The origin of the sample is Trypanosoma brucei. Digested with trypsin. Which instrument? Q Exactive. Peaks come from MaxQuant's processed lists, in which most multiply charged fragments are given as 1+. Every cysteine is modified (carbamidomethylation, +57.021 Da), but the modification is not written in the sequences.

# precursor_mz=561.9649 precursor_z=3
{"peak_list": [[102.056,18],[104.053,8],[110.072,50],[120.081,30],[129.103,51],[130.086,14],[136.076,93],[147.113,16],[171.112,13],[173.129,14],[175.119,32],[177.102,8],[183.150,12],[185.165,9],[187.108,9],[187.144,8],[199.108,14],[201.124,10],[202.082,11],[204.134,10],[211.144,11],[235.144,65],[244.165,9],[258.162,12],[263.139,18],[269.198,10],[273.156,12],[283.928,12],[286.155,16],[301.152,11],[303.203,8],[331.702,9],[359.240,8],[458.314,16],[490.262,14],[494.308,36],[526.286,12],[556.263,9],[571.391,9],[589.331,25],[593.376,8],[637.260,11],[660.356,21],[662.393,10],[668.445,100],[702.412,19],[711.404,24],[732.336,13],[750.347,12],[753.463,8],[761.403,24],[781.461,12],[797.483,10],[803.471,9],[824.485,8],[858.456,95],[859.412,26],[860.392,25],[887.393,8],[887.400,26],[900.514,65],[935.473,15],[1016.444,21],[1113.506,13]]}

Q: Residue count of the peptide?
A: 15 residues in total.

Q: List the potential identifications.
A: [Gln->pyro-Glu]-QETAHSLHEPLVALR
Certainty: 0.99

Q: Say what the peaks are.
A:
E immonium: 102.056
H immonium: 110.072
y1: 175.119
y3: 359.240
y4: 458.314
y5: 571.391
b6: 637.260
y6: 668.445
b7-H2O: 732.336
b7: 750.347
y7: 797.483
b8: 887.400
b9: 1016.444
b10: 1113.506

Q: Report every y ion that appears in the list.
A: y1, y3, y4, y5, y6 and y7.

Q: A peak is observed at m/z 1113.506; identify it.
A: The signal at m/z 1113.506 is annotated b10: the first 10 residues (QETAHSLHEP), charge 1+.

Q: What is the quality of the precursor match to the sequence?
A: With a calculated m/z of 561.9653, the error comes to -0.7 ppm.